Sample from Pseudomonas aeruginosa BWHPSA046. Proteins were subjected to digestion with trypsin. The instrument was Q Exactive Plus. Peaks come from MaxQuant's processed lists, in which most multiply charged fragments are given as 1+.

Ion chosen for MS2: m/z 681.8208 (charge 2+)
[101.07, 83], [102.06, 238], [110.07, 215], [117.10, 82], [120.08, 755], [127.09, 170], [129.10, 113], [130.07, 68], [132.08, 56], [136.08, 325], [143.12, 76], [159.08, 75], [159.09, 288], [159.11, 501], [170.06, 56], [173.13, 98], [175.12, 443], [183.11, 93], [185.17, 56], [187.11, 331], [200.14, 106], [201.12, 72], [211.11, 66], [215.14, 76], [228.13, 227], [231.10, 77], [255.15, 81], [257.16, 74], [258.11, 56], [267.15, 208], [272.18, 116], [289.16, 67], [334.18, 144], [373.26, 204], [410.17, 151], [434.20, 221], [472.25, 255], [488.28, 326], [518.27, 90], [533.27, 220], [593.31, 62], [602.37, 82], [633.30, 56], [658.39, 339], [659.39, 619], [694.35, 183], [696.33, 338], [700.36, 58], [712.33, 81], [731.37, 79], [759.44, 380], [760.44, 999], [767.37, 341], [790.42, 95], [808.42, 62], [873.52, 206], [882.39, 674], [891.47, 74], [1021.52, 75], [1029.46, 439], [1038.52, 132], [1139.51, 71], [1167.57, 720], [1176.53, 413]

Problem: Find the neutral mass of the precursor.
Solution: 1361.627 Da, found by subtracting 1.00728 from the m/z and multiplying the difference by 2.

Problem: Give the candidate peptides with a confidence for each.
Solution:
* SVFFDAYVSGDR - very strong

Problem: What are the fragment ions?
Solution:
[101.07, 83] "unassigned", [102.06, 238] "unassigned", [110.07, 215] "unassigned", [117.10, 82] "unassigned", [120.08, 755] "imm F", [127.09, 170] "unassigned", [129.10, 113] "unassigned", [130.07, 68] "unassigned", [132.08, 56] "unassigned", [136.08, 325] "imm Y", [143.12, 76] "unassigned", [159.08, 75] "unassigned", [159.09, 288] "unassigned", [159.11, 501] "a2", [170.06, 56] "unassigned", [173.13, 98] "unassigned", [175.12, 443] "y1", [183.11, 93] "unassigned", [185.17, 56] "unassigned", [187.11, 331] "b2", [200.14, 106] "unassigned", [201.12, 72] "unassigned", [211.11, 66] "unassigned", [215.14, 76] "unassigned", [228.13, 227] "unassigned", [231.10, 77] "unassigned", [255.15, 81] "unassigned", [257.16, 74] "unassigned", [258.11, 56] "unassigned", [267.15, 208] "unassigned", [272.18, 116] "unassigned", [289.16, 67] "unassigned", [334.18, 144] "b3", [373.26, 204] "unassigned", [410.17, 151] "FFD internal", [434.20, 221] "y4", [472.25, 255] "unassigned", [488.28, 326] "unassigned", [518.27, 90] "unassigned", [533.27, 220] "y5", [593.31, 62] "unassigned", [602.37, 82] "unassigned", [633.30, 56] "unassigned", [658.39, 339] "unassigned", [659.39, 619] "unassigned", [694.35, 183] "unassigned", [696.33, 338] "y6", [700.36, 58] "unassigned", [712.33, 81] "unassigned", [731.37, 79] "unassigned", [759.44, 380] "unassigned", [760.44, 999] "unassigned", [767.37, 341] "y7", [790.42, 95] "unassigned", [808.42, 62] "unassigned", [873.52, 206] "unassigned", [882.39, 674] "y8", [891.47, 74] "unassigned", [1021.52, 75] "unassigned", [1029.46, 439] "y9", [1038.52, 132] "unassigned", [1139.51, 71] "unassigned", [1167.57, 720] "unassigned", [1176.53, 413] "y10"

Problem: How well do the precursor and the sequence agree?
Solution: +1.4 ppm, based on a calculated m/z of 681.8199.

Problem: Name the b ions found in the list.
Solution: b2 and b3.

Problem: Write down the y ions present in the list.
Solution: y1, y4, y5, y6, y7, y8, y9 and y10.